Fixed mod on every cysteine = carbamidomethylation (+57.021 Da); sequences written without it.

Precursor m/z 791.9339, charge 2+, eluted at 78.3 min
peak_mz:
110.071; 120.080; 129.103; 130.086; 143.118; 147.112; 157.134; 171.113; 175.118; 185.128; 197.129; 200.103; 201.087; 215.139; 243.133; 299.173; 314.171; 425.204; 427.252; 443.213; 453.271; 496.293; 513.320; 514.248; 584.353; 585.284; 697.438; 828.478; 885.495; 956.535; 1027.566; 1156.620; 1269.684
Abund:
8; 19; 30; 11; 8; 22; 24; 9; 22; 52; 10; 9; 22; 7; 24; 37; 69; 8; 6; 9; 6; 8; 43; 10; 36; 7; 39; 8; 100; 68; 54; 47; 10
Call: IAELEAAGMLAPAGIR [0.99]
Calculated monoisotopic mass: 1581.8549 Da; Error: -1.0 ppm; Matched intensity: 80%; Cleavages seen: 11 of 15; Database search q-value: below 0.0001; Neutral mass: 1581.853 Da
Assigned peaks: GI-CO internal (143.118), a2 (157.134), GI internal (171.113), y1 (175.118), b2 (185.128), AAG internal (200.103), AE internal (201.087), EL-CO internal (215.139), EL internal (243.133), b3 (314.171), b4 (427.252), AELE internal (443.213), y5-NH3 (496.293), y5 (513.320), y6 (584.353), y7 (697.438), y8 (828.478), y9 (885.495), y10 (956.535), y11 (1027.566), y12 (1156.620), y13 (1269.684)

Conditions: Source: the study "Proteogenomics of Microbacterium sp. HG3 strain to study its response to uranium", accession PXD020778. In terms of species, the sample is from Microbacterium sp. Enzyme: trypsin. MS instrument: Q Exactive HF.